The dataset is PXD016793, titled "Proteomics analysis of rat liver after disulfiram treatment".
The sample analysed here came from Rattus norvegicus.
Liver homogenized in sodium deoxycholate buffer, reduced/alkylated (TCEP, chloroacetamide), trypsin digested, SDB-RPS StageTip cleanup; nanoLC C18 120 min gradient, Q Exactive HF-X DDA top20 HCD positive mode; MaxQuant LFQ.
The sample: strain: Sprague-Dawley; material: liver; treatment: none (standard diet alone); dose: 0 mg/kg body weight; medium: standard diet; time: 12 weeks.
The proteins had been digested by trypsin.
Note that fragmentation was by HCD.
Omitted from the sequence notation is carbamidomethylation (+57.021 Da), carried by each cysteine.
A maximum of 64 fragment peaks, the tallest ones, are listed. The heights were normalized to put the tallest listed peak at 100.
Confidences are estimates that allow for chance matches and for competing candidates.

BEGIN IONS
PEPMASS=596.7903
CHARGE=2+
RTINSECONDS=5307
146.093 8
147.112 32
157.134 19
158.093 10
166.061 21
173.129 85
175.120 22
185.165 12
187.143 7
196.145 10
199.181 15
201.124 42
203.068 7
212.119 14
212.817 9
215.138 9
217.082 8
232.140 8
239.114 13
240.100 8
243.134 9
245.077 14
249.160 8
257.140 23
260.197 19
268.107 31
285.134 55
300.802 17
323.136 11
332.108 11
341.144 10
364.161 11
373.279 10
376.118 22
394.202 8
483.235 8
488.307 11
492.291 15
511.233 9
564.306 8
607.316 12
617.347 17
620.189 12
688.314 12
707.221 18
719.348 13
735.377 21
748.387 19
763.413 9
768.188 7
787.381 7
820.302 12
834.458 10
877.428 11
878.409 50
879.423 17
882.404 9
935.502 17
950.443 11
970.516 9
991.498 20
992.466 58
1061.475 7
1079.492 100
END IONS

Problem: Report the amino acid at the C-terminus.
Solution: K, lysine.

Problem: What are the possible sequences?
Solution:
  ISDEMEDIIK (secure)

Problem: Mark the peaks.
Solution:
147.112	y1
173.129	a2
201.124	b2
260.197	y2
332.108	int. SDE
373.279	y3
376.118	int. DEM
488.307	y4
617.347	y5
748.387	y6
820.302	b7
877.428	y7
992.466	y8
1061.475	y9-H2O
1079.492	y9

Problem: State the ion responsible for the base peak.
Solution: m/z 1079.492 corresponds to y9, i.e. the last 9 residues (SDEMEDIIK), charge 1+.

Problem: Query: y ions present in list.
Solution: y1, y2, y3, y4, y5, y6, y7, y8 and y9.